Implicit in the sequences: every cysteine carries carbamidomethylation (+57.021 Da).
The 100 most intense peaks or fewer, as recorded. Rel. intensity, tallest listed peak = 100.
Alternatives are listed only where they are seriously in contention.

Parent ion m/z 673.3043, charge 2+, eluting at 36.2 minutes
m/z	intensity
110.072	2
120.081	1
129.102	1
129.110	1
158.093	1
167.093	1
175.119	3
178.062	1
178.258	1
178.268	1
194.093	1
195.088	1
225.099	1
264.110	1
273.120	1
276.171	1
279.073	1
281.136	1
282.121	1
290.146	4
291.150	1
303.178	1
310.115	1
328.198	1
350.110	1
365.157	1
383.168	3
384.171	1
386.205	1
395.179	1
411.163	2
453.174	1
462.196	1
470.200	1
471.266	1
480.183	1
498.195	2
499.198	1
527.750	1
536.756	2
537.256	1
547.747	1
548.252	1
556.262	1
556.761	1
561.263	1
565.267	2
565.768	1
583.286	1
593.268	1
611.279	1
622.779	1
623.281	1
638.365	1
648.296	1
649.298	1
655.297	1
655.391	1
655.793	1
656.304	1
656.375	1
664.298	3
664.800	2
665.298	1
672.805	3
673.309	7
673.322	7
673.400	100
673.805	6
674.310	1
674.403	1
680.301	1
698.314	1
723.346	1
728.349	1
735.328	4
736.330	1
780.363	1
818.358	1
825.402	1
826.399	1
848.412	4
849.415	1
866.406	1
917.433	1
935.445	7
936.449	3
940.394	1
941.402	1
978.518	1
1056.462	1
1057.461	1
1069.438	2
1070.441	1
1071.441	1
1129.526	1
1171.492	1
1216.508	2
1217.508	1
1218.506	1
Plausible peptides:
* TDGHSLSSVGDDR: 99%
Monoisotopic mass: 1344.5906 Da; Backbone bonds with an ion: 11 of 12; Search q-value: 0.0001; Source protein: Probable transcriptional regulator protein, LacI family (RHE_CH03150, Q2K5H0); Protein's organism: Rhizobium etli
Peak annotations: 110.072 is immonium H, 158.093 is y1-NH3, 167.093 is int(GH-CO), 175.119 is y1, 195.088 is int(GH), 225.099 is int(HS), 264.110 is int(GHS-H2O), 273.120 is y2-NH3, 282.121 is int(GHS), 290.146 is y2, 291.150 is y2 13C, 310.115 is int(DGH), 383.168 is a4, 384.171 is a4 13C, 411.163 is b4, 462.196 is y4, 470.200 is a5, 480.183 is b5-H2O, 498.195 is b5, 499.198 is b5 13C, 527.750 is y10-H2O²⁺, 536.756 is y10²⁺, 537.256 is y10²⁺ 13C, 556.262 is y11-H2O²⁺, 556.761 is y11-H2O²⁺ 13C, 561.263 is y5, 565.267 is y11²⁺, 565.768 is y11²⁺ 13C, 583.286 is a6, 593.268 is b6-H2O, 611.279 is b6, 622.779 is y12²⁺, 623.281 is y12²⁺ 13C, 648.296 is y6, 649.298 is y6 13C, 664.298 is prec-H2O²⁺, 664.800 is prec-H2O²⁺ 13C, 665.298 is prec-H2O²⁺ 13C2, 673.309 is prec²⁺, 673.805 is prec²⁺ 13C, 674.310 is prec²⁺ 13C2, 680.301 is b7-H2O, 698.314 is b7, 735.328 is y7, 736.330 is y7 13C, 848.412 is y8, 849.415 is y8 13C, 866.406 is b9-H2O, 917.433 is y9-H2O, 935.445 is y9, 936.449 is y9 13C, 1056.462 is b11, 1057.461 is b11 13C, 1129.526 is y11, 1171.492 is b12

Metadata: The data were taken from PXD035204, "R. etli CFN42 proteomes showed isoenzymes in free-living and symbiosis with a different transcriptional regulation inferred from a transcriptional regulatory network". Species: Rhizobium etli CFN 42. Sample details: strain: CFN42; material: free-living cells; setting: free-living culture; time: 6 h growth; medium: minimal medium with ammonium chloride and succinate. The digestion used trypsin. Fragmentation was carried out by HCD, with LTQ as the instrument.